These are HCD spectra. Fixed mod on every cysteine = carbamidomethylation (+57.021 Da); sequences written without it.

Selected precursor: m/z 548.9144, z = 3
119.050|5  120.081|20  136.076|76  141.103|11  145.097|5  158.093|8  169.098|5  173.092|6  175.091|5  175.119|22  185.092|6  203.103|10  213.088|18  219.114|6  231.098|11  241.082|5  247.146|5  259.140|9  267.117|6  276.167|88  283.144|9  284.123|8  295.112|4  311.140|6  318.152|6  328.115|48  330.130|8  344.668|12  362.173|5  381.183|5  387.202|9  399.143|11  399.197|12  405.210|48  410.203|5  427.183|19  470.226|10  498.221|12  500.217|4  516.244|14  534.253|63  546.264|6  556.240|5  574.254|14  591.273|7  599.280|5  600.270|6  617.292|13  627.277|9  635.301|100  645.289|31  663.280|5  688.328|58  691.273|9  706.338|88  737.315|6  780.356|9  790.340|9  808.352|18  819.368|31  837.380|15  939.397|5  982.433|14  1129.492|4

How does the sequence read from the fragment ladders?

The precursor at m/z 548.9144 with charge 3+ has a neutral mass of 1643.721 Da.

Start at 19.018 (water plus a proton) and follow the y series from the C-terminus:
y1 175.119: +156.101 = R
y2 276.167: +101.048 = T
y3 405.210: +129.043 = E
y4 534.253: +129.043 = E
y5 635.301: +101.048 = T
y6 706.338: +71.037 = A
y7 837.380: +131.042 = M
From: last y ion; to: whole peptide (MH+); difference: 807.35 = an unassigned stretch

The b ladder begins at 1.007 (a proton) and is read from the N-terminus:
b2 169.098: +168.091 = perhaps A + P (order unknown)
b3 284.123: +115.025 = D
b5 498.221: +214.098 = perhaps D + V (order unknown)
b6 645.289: +147.068 = F
b7 808.352: +163.063 = Y
b8 939.397: +131.045 = M

So far the sequence reads (168.091 Da)D(214.098 Da)FYMATEETR, with masses in place of the unread parts.

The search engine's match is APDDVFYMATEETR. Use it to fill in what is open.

168.091 = AP (calculated 168.090)
214.098 = DV (calculated 214.095)
Its calculated mass is 1643.714 Da, and the precursor gives 1643.721.

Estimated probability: 99%
Marked peaks:
ion	m/z
y5	635.301
y6	706.338
y2	276.167
imm Y	136.076
y4	534.253
y6-H2O	688.328
y3	405.210
int(PDD)	328.115
y7-H2O	819.368
b6	645.289
y1	175.119
imm F	120.081
int(PDDV)	427.183
int(PD)	213.088
b7	808.352
y7	837.380
y4-H2O	516.244
y8-H2O	982.433
y9^2+	574.254
y5-H2O	617.292
b5	498.221
y6-H2O^2+	344.668
int(TE)	231.098
a2	141.103
int(TE-CO)	203.103
a5	470.226
int(FY-CO)	283.144
y3-H2O	387.202
b6-H2O	627.277
y2-NH3	259.140
a7	780.356
b7-H2O	790.340
y1-NH3	158.093
b3	284.123
int(DDV)	330.130
int(PDDVFY)	737.315
int(FY)	311.140
int(PD-CO)	185.092
int(AT)	173.092
y5^2+	318.152
int(YM-CO)	267.117
b2	169.098
int(AT-CO)	145.097
int(DVF)	362.173
int(VF)	247.146
b8	939.397
y9-H2O	1129.492
int(YM)	295.112